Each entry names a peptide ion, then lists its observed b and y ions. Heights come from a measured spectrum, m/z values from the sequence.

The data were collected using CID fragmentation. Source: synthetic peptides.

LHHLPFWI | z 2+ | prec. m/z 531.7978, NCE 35
251.150	40	b(2)
318.181	80	y(2)
373.211	20	b(6)^2
388.209	30	b(3)
465.250	100	y(3)
466.250	999	b(7)^2
475.256	110	y(7)^2
501.293	150	b(4)
562.302	150	y(4)
598.346	10	b(5)
675.386	30	y(5)
745.414	140	b(6)
812.445	20	y(6)
931.494	60	b(7)
949.504	20	y(7)

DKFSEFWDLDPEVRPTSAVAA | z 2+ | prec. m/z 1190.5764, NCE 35
607.272	20	b(5)
616.330	20	y(7)
754.341	40	b(6)
755.330	20	b(12)^2
772.431	80	y(8)
871.500	130	y(9)
940.420	60	b(7)
951.965	20	y(17)^2
981.965	10	b(16)^2
995.481	10	y(18)^2
1000.542	20	y(10)
1025.481	30	b(17)^2
1055.447	140	b(8)
1061.000	40	b(18)^2
1069.016	20	y(19)^2
1097.595	999	y(11)
1110.534	190	b(19)^2
1133.063	290	y(20)^2
1146.053	240	b(20)^2
1168.531	110	b(9)
1212.622	110	y(12)
1283.558	460	b(10)
1325.706	110	y(13)
1440.733	90	y(14)
1509.653	30	b(12)
1608.722	40	b(13)
1626.812	70	y(15)
1764.823	20	b(14)
1773.881	40	y(16)
1989.955	10	y(18)

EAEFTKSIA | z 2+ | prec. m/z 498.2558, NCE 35
201.087	189	b(2)
203.139	122	y(2)
290.171	95	y(3)
330.130	175	b(3)
333.695	40	y(6)^2
353.674	27	b(6)^2
397.190	54	b(7)^2
398.216	95	y(7)^2
418.266	851	y(4)
433.735	27	y(8)^2
453.732	918	b(8)^2
477.198	122	b(4)
519.314	999	y(5)
578.246	95	b(5)
666.382	648	y(6)
706.341	95	b(6)
793.373	270	b(7)
795.425	243	y(7)
906.457	216	b(8)

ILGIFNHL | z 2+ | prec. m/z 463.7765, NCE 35
227.175	300	b(2)
284.197	70	b(3)
350.692	80	y(6)^2
383.204	40	y(3)
397.281	180	b(4)
398.229	100	b(7)^2
407.235	80	y(7)^2
530.272	320	y(4)
544.349	20	b(5)
643.356	40	y(5)
700.378	999	y(6)
795.451	20	b(7)
813.462	50	y(7)

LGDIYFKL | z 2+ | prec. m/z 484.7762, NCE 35
171.113	100	b(2)
260.197	210	y(2)
286.140	450	b(3)
399.224	290	b(4)
407.265	310	y(3)
419.229	450	b(7)^2
428.234	50	y(7)^2
562.287	170	b(5)
570.329	999	y(4)
683.413	230	y(5)
709.356	260	b(6)
798.440	390	y(6)
837.451	300	b(7)
855.461	330	y(7)

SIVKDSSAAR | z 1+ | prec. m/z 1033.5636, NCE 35
300.192	40	b(3)
317.193	20	y(3)
404.225	20	y(4)
491.257	999	y(5)
543.314	50	b(5)
606.284	60	y(6)
630.346	10	b(6)
717.378	30	b(7)
734.379	30	y(7)
833.448	30	y(8)
859.452	90	b(9)
946.532	20	y(9)

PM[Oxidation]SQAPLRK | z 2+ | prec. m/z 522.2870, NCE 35
245.095	220	b(2)
303.214	40	y(2)
332.127	50	b(3)
400.243	90	y(7)^2
416.298	40	y(3)
449.234	280	b(8)^2
460.186	70	b(4)
473.761	190	y(8)^2
513.351	999	y(4)
531.223	40	b(5)
584.388	240	y(5)
628.276	50	b(6)
712.446	100	y(6)
741.360	20	b(7)
799.478	519	y(7)
897.461	40	b(8)
946.514	30	y(8)

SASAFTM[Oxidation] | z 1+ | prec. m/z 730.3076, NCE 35
267.101	859	y(2)
317.146	80	b(4)
414.169	749	y(3)
464.214	500	b(5)
485.206	350	y(4)
565.262	999	b(6)
572.238	799	y(5)
643.276	20	y(6)